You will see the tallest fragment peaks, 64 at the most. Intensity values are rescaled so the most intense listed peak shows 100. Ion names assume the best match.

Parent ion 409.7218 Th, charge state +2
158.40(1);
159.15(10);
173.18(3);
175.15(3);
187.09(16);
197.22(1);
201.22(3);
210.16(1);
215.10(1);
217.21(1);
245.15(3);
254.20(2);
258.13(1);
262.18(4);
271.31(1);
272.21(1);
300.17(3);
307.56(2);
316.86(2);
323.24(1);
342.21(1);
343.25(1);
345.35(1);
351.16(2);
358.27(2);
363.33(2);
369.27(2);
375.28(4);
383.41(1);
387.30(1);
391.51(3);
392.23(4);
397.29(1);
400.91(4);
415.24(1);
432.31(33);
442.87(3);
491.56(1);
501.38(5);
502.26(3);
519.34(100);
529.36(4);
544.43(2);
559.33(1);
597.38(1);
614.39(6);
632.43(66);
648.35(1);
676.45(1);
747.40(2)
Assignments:
159.15 a2
175.15 y1
187.09 b2
245.15 y2-NH3
262.18 y2
300.17 b3
375.28 y3
400.91 precursor-H2O++
432.31 y4
501.38 y5-H2O
519.34 y5
529.36 a6
614.39 y6-H2O
632.43 y6
Candidate peptides:
- GELSGLSR, probability 99%
Modified residues: none | Monoisotopic mass: 817.4294 Da | Precursor error: -0.4 ppm | Intensity explained: 82% | Cleavages seen: 6 of 7 | Neutral mass: 817.429 Da

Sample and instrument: Recorded for this sample: run type: fraction series; organism: Candidatus Nanohaloarchaeum antarcticus with Halorubrum lacusprofundi (enrichment co-culture); material: cells (whole cell protein extract); extract: SDS-PAGE gel slice, in-gel trypsin digest; fraction: gel slice above 315 kDa. Digestion enzyme: trypsin. Run on Orbitrap Fusion Lumos. Low-resolution MS/MS; allow 0.5 m/z on fragment masses.